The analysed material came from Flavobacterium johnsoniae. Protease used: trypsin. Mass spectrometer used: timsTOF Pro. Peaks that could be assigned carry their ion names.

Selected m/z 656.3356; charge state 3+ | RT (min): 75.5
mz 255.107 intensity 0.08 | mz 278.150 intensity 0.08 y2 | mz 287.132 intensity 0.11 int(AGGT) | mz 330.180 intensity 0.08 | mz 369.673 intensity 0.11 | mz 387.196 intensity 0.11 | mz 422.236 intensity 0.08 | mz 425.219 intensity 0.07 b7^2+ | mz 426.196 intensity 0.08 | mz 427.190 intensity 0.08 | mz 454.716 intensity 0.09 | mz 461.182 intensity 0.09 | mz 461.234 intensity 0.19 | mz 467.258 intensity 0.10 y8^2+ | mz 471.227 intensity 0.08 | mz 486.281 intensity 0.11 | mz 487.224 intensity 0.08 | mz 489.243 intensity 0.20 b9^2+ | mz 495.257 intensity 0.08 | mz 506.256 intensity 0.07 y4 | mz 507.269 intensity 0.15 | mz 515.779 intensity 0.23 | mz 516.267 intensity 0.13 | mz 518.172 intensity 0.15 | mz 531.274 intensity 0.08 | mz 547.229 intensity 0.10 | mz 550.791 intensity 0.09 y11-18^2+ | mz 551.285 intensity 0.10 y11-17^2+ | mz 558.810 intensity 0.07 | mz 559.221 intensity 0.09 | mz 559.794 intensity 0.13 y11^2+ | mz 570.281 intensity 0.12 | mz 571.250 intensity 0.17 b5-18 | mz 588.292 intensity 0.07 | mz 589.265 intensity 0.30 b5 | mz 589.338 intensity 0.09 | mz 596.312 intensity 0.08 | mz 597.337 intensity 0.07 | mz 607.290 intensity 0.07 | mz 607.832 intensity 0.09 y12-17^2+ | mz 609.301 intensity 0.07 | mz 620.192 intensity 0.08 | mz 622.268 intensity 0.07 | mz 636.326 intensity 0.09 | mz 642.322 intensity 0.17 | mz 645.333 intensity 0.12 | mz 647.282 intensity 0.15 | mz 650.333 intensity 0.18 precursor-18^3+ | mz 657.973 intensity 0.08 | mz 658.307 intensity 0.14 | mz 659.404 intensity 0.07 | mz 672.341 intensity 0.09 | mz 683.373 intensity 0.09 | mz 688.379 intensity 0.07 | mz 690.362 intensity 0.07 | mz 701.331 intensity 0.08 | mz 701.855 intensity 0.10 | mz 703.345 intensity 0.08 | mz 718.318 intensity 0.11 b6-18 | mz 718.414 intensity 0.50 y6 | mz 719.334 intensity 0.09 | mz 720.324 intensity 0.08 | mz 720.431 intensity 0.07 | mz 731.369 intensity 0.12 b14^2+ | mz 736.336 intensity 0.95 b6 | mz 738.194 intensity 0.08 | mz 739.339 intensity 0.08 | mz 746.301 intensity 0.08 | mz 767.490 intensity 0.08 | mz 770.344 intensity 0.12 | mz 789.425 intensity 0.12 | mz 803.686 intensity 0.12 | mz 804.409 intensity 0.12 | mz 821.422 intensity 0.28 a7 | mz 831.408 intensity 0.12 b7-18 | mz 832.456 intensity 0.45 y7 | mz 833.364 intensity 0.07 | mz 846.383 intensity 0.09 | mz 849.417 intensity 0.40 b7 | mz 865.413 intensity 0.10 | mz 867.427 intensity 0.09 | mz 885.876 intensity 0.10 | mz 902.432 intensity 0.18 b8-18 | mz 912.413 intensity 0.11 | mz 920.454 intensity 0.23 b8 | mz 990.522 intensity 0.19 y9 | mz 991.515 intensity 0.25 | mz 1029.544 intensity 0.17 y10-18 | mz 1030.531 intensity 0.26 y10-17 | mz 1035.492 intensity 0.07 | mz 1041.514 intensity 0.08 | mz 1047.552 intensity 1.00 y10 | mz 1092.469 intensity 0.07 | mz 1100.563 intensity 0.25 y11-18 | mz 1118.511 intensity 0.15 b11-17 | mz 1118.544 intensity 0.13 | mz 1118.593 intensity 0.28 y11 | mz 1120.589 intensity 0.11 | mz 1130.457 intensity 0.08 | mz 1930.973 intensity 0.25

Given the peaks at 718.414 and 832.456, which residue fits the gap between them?
The step is 114.042; asparagine (N) has residue mass 114.043 and matches it.

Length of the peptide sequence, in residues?
18 amino acid residues.

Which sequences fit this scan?
EKEAMFIAGGTNLVDLMK
Reliability: 99%

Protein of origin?
Molybdopterin dehydrogenase, FAD-binding (Fjoh_4201, A5FC65), residues 22 to 39.